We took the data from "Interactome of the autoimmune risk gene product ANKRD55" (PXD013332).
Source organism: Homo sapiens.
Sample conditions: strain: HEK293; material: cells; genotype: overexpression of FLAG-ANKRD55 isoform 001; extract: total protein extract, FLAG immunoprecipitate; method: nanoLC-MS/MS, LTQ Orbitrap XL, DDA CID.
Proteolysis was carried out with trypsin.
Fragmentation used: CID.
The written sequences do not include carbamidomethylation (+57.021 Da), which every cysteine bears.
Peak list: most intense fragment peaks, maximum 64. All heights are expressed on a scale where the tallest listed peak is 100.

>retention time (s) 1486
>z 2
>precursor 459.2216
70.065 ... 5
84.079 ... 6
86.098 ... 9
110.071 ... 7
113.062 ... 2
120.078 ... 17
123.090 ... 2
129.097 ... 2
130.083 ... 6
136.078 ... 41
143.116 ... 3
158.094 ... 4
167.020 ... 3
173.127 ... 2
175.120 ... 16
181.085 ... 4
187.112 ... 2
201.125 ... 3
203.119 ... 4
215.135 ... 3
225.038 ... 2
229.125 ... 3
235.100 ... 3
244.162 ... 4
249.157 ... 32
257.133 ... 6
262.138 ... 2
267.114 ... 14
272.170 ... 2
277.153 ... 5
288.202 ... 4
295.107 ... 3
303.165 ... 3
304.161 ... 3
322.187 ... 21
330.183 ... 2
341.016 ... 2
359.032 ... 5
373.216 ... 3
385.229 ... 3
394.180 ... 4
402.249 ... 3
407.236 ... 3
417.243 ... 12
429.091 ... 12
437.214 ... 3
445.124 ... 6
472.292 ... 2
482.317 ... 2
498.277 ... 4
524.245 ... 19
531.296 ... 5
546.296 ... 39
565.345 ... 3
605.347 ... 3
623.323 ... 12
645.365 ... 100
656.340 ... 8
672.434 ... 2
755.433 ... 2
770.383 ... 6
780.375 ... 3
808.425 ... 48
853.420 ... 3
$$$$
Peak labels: 175.120 y1, 322.187 y2, 437.214 y3, 524.245 y4, 623.323 y5, 770.383 y6, 295.107 b2, 394.180 b3, 158.094 y1-NH3, 330.183 b3-CH4SO, 267.114 a2, 120.078 Imm-F
ID: M(+15.99)FVSDFR, 99%
Mods: oxidation on M1 | Calculated mass: 916.4113 Da | Mass error: +18.9 ppm | Backbone bonds with an ion: 6 of 6 | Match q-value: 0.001 | Protein's organism: Homo sapiens | Measured neutral mass: 916.429 Da